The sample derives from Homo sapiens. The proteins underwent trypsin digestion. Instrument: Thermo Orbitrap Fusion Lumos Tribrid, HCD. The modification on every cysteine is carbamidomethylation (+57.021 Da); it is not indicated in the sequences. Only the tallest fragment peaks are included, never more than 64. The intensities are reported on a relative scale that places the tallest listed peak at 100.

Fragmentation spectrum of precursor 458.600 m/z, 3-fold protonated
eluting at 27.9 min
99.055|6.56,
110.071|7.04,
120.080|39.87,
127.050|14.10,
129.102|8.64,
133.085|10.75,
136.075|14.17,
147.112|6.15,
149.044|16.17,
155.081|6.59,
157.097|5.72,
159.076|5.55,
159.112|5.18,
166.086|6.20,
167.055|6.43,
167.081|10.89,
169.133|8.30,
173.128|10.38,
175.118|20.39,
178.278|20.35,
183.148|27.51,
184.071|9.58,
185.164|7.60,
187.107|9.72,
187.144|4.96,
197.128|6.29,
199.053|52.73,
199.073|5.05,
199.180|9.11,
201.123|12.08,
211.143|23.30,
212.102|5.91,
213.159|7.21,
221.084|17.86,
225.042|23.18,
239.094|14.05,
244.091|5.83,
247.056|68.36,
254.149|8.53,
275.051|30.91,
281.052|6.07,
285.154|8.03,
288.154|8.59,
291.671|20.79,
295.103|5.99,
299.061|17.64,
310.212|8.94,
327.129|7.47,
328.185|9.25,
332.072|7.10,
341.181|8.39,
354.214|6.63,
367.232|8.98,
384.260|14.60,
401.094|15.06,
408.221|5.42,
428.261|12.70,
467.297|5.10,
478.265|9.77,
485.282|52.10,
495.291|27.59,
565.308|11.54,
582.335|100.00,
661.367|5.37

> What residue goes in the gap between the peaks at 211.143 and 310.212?
Observed 99.069, residue mass 99.068, matched to valine (V).

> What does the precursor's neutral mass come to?
1372.778 Da, calculated as (m/z − 1.00728) × 3.

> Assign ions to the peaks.
175.118 -> y1 +R | 428.261 -> y4 +GPV | 485.282 -> y5 +G | 582.335 -> y6 +P | 291.671 -> y6^2 | 211.143 -> b2 +PI | 310.212 -> b3 +V | 367.232 -> b4 +G | 495.291 -> b5 +Q | 354.214 -> y3-NH3 | 565.308 -> y6-NH3 | 478.265 -> b5-NH3 | 661.367 -> b7-H2O | 183.148 -> a2 | 467.297 -> a5 | 212.102 -> int(PGG) | 254.149 -> int(GPV) | 285.154 -> int(VGQ) | 408.221 -> int(PGGPV)

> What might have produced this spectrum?
#1 PIVGQPSIPGGPVR (confidence 99%)

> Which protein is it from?
Alpha-2-HS-glycoprotein (AHSG, P12763, Bos taurus), residues 335 to 348.

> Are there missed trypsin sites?
Zero missed sites.